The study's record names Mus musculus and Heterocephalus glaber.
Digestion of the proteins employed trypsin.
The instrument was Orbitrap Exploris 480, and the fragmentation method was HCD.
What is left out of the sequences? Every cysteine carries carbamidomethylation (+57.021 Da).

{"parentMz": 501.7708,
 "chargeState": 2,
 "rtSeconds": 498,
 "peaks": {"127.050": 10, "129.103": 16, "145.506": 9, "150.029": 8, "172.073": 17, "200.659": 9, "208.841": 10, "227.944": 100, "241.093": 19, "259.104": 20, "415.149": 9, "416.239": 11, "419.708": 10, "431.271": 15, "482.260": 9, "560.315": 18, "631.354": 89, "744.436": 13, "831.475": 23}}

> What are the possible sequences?
1. GNSLAEQRK [0.99]

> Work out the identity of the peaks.
631.354 is y5, 831.475 is y7, 259.104 is b3, 241.093 is b3-H2O, 560.315 is y4, 172.073 is b2, 129.103 is y1-H2O, 431.271 is y3, 744.436 is y6, 416.239 is y7++, 419.708 is b8-H2O++